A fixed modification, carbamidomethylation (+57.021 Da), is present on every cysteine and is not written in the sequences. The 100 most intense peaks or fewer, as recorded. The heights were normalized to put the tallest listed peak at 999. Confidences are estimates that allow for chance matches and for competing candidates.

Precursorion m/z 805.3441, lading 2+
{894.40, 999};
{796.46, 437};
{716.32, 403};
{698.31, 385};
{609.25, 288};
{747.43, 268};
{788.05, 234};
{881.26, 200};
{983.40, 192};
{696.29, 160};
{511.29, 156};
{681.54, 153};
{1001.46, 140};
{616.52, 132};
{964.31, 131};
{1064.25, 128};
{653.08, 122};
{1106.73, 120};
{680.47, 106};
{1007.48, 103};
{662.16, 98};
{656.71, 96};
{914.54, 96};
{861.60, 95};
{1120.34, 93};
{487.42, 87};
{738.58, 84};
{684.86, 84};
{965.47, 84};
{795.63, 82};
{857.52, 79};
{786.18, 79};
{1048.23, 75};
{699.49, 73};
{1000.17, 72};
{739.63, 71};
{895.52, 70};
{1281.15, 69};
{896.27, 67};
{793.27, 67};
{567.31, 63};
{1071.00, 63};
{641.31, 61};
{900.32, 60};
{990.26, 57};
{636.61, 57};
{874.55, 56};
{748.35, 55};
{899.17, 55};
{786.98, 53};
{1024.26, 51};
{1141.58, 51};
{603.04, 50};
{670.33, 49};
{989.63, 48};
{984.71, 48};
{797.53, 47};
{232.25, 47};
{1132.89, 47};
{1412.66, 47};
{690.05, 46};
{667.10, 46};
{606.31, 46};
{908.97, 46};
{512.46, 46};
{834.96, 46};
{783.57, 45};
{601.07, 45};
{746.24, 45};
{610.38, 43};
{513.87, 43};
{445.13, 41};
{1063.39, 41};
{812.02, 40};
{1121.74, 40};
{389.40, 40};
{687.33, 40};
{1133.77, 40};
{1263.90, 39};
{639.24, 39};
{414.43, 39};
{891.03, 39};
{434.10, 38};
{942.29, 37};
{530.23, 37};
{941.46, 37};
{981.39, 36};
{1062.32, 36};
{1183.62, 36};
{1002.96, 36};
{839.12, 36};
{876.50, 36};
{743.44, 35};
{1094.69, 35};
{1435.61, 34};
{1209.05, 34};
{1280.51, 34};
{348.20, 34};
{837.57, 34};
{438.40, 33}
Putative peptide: DDGGGGGSLPTSPS[+79.9663]IGR - probable, 95%
Elemental formula: C61H101N20O29P; Intensity explained: 36%; Bonds covered: 6 of 16
Matched peaks: y2 (232.25), y5 (609.25), y6 (696.29), y8 (894.40), y9 (1007.48), b9 (716.32), b12 (1001.46), b16 (1435.61), y5-H3PO4 (511.29), y15-H2O^2 (681.54), b9-H2O (698.31), b12-H2O (983.40), b15-H3PO4 (1280.51), y5-H3PO4 iso1 (512.46), y5 iso1 (610.38), y8 iso1 (895.52)

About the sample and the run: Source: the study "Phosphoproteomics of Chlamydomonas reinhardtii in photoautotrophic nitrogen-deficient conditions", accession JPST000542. The sample: organism: Chlamydomonas reinhardtii; material: cells; genotype: tar1-1 mutant; medium: photoautotrophic, nitrogen-deficient, air with 5% CO2. The enzyme used for digestion was trypsin. These spectra were measured on LTQ Orbitrap. Low-resolution MS/MS; allow 0.5 m/z on fragment masses.